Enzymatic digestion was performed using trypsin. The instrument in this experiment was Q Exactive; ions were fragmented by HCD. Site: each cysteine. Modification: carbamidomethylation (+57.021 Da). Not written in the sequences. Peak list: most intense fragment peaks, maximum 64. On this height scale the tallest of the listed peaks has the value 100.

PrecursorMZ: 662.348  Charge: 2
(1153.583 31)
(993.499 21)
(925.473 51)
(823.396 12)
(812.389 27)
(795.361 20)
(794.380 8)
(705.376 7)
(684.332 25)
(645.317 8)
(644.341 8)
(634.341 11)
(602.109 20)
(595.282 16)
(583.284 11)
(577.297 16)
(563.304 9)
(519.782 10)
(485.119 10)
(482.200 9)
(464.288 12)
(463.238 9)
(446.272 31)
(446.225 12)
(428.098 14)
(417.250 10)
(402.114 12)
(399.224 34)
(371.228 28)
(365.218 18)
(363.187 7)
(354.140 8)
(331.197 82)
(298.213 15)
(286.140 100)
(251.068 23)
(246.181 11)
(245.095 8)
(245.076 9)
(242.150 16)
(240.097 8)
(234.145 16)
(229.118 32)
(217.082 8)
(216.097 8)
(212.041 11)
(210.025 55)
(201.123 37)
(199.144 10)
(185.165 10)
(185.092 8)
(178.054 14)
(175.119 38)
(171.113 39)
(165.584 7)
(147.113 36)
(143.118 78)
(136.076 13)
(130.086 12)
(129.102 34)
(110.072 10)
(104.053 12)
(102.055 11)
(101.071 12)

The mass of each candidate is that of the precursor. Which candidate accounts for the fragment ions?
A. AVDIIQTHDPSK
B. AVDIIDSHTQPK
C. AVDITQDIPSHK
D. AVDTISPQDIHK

It's A: AVDIIQTHDPSK. How many b and y ions match? 16 for A, 10 for B, 9 for C and 6 for D.

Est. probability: 99%
Interpreted peaks: 147.113 y1; 234.145 y2; 331.197 y3; 446.225 y4; 583.284 y5; 684.332 y6; 812.389 y7; 925.473 y8; 463.238 y8++; 519.782 y9++; 1153.583 y10; 577.297 y10++; 171.113 b2; 286.140 b3; 399.224 b4; 993.499 b9; 129.102 y1-H2O; 130.086 y1-NH3; 794.380 y7-H2O; 795.361 y7-NH3; 143.118 a2; 371.228 a4; 185.092 internal PS; 201.123 internal DI-CO; 229.118 internal DI; 242.150 internal IQ; 354.140 internal THD; 482.200 internal QTHD; 101.071 immonium Q; 110.072 immonium H